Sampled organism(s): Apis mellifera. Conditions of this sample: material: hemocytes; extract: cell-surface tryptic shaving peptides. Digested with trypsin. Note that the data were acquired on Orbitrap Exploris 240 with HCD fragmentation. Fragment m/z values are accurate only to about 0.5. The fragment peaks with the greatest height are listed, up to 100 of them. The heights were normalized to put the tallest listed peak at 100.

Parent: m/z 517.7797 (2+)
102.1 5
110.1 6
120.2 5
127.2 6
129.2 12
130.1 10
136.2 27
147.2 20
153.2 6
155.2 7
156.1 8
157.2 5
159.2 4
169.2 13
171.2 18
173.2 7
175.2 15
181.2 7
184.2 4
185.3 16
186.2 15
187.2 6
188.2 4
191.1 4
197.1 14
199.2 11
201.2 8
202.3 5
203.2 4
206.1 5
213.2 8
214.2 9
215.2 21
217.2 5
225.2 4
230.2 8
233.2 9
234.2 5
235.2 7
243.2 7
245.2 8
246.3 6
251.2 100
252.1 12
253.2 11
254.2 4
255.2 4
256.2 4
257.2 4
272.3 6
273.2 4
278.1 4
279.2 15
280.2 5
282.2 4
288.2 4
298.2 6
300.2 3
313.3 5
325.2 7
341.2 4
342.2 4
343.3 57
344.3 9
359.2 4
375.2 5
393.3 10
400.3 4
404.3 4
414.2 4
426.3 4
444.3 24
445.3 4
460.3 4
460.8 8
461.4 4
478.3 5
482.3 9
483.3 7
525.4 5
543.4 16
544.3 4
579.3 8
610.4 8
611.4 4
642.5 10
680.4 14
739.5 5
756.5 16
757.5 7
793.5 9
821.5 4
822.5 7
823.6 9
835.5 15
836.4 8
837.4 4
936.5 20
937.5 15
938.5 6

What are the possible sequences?
DYNVVTPVK
Chance of being right: 0.99

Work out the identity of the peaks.
y1-H2O 129.2
immonium Y 136.2
y1 147.2
y2 246.3
a2 251.2
b2 279.2
y3 343.3
b3-H2O 375.2
b3 393.3
y4-H2O 426.3
y4 444.3
y4 13C 445.3
y5-H2O 525.4
y5 543.4
y5 13C 544.3
y6 642.5
y7-NH3 739.5
y7 756.5
y7 13C 757.5

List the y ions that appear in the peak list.
y1, y2, y3, y4, y5, y6 and y7.

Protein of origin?
Cysteine proteinase CG12163 isoform X1 (408851, A0A7M7GV42), residues 673 to 681.

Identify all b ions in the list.
b2 and b3.